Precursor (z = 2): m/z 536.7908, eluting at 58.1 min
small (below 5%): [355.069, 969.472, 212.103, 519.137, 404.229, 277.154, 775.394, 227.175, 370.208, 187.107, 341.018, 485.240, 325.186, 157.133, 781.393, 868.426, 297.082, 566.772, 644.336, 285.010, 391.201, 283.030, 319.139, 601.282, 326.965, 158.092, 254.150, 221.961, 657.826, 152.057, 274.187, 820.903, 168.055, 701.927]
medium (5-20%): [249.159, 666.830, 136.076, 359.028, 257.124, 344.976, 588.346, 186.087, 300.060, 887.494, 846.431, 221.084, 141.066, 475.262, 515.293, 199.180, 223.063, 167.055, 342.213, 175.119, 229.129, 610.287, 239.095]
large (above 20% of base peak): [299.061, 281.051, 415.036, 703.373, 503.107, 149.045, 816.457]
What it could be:
1) GGAALDINSVR 0.99
Mods: none; Calculated mass: 1071.5673 Da; Mass error: -0.2 ppm; Order not shown by the fragments: G1-A3, N8-S9
Peaks accounted for:
mz,ion
158.092,a3
175.119,y1
186.087,b3
229.129,a4
257.124,b4
274.187,y2
342.213,a5
370.208,b5
475.262,y4
485.240,b6
588.346,y5
703.373,y6
816.457,y7
887.494,y8
Probable co-eluting peptide: YILSYTSHEPATAR, 3+, precursor 536.94. Ions: b2 277.154, y5 515.293, y6 644.336, y7 781.393, y8 868.426, y9 969.472

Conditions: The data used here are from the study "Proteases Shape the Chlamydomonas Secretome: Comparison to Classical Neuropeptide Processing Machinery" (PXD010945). In terms of species, the sample is from Chlamydomonas reinhardtii. The sample: material: soluble secretome of mating gametes; extract: SDS-PAGE gel slice, tryptic digest. Protein digestion was performed with trypsin. Measured on Orbitrap Fusion.